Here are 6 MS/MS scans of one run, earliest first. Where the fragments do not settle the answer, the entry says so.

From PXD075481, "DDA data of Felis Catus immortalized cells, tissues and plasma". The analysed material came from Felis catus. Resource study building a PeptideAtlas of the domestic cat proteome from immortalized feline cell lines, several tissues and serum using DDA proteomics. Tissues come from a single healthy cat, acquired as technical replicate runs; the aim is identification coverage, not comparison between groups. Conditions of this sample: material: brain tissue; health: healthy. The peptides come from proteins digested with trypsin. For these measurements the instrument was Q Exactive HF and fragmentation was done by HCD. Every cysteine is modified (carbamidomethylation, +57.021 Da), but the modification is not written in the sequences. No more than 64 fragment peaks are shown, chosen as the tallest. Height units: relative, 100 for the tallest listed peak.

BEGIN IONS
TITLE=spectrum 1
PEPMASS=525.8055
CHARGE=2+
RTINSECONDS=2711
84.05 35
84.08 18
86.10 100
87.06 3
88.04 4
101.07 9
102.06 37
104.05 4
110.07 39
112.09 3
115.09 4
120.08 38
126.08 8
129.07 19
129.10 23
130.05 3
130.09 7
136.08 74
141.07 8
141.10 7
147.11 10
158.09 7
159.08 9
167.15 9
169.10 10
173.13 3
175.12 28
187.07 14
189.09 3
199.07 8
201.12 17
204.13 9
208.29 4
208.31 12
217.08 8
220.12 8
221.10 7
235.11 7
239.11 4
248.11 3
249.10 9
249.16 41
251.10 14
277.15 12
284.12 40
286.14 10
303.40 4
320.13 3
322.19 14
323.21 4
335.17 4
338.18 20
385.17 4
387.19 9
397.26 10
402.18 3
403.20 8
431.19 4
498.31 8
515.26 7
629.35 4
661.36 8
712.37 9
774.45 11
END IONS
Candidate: IYLYTHLK, probability 0.70
Assigned peaks: [(147.11, "y(1)"), (397.26, "y(3)"), (498.31, "y(4)"), (661.36, "y(5)"), (774.45, "y(6)"), (277.15, "b(2)"), (129.10, "y(1)-H2O"), (130.09, "y(1)-NH3"), (249.16, "a(2)"), (402.18, "int(YTH)"), (515.26, "int(LYTH)"), (84.08, "immonium K-NH3"), (86.10, "immonium L/I"), (110.07, "immonium H"), (136.08, "immonium Y")]

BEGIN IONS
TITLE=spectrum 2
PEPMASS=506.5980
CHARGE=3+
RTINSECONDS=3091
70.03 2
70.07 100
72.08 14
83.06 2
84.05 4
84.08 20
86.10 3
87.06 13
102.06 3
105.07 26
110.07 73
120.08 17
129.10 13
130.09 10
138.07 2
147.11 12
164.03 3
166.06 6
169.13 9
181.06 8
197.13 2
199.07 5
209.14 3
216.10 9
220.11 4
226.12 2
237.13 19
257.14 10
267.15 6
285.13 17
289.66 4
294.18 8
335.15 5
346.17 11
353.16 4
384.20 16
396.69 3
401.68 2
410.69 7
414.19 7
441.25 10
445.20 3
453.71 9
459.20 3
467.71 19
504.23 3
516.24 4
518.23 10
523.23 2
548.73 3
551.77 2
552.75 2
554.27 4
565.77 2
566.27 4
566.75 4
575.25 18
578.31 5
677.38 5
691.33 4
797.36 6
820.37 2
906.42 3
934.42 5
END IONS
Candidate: unassigned

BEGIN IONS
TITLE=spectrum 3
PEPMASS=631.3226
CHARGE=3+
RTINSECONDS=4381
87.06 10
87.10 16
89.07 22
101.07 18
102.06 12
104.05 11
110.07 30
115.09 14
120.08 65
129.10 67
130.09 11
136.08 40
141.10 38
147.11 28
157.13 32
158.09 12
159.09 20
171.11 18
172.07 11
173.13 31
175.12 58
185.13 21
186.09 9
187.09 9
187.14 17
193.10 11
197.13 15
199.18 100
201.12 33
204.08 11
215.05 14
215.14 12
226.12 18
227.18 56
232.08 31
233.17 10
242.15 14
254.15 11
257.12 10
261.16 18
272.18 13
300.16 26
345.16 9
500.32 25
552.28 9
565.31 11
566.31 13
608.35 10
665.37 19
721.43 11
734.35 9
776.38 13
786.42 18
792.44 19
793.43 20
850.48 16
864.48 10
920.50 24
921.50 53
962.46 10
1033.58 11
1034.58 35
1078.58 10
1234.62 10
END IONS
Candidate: ACLISLGYDIGNDPQKK, probability 0.80
Assigned peaks: [(147.11, "y(1)"), (500.32, "y(4)"), (786.42, "y(7)"), (1234.62, "y(11)"), (232.08, "b(2)"), (345.16, "b(3)"), (129.10, "y(1)-H2O"), (130.09, "y(1)-NH3"), (242.15, "y(4)-NH3++"), (204.08, "a(2)"), (87.06, "immonium N"), (101.07, "immonium Q"), (136.08, "immonium Y")]
Probably co-isolated: LLLGAGAVAYGVR/2 at m/z 630.38, with y(1) 175.12, b(2) 227.18, y(5) 565.31, y(8) 792.44, y(10) 920.50, y(11) 1033.58

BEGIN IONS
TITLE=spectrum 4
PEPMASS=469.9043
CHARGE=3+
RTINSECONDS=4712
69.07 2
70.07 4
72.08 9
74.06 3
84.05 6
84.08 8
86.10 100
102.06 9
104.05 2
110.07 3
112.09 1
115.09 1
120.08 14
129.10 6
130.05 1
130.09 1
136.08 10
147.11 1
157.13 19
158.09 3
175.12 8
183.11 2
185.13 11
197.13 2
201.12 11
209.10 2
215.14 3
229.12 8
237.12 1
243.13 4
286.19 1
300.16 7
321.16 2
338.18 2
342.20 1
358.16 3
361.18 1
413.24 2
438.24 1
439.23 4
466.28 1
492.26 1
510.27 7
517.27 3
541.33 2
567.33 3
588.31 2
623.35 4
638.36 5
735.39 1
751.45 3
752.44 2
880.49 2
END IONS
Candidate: SLHSKGCSKEFK, probability 0.30
Assigned peaks: [(147.11, "y(1)"), (74.06, "y(1)++"), (638.36, "y(5)"), (492.26, "y(8)++"), (201.12, "b(2)"), (338.18, "b(3)"), (129.10, "y(1)-H2O"), (130.09, "y(1)-NH3"), (183.11, "b(2)-H2O"), (466.28, "int(LHSK)"), (84.05, "immonium E-H2O"), (84.08, "immonium K-NH3"), (86.10, "immonium L/I"), (102.06, "immonium E"), (110.07, "immonium H"), (120.08, "immonium F")]

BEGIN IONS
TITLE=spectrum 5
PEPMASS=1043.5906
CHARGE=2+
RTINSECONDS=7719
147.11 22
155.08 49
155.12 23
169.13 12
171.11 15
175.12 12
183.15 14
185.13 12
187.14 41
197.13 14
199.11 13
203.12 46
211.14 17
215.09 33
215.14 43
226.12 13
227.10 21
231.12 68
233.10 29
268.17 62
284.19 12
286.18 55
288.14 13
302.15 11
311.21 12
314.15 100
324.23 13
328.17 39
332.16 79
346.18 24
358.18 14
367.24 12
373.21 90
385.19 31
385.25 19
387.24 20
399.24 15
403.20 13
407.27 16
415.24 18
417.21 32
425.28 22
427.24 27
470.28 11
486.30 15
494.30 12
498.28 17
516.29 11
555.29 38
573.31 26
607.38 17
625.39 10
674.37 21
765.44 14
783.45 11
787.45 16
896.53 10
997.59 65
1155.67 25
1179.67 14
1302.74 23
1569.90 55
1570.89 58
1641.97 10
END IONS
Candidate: none found
Seems to contain ions of: VMTIAPGLFGTPLLTSLPEK/2 at m/z 1043.09, with y(1) 147.11, b(2) 231.12, b(3) 332.16, y(3) 373.21, b(5) 516.29, y(6) 674.37, y(7) 787.45, y(9) 997.59, y(12) 1302.74, y(15) 1569.90

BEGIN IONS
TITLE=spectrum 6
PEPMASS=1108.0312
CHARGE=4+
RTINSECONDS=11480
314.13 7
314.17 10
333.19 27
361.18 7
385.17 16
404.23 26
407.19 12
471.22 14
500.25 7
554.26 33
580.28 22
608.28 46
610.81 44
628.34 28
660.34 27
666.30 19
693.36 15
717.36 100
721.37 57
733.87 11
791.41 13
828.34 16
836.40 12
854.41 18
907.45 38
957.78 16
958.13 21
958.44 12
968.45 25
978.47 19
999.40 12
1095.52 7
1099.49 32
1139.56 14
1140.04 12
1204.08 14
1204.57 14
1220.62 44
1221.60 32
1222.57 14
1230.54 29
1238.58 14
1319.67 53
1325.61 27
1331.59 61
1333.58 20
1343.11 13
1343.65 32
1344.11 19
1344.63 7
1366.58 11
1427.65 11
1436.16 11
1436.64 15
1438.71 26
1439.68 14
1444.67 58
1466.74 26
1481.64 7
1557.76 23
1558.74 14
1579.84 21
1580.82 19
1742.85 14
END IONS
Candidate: no peptide assigned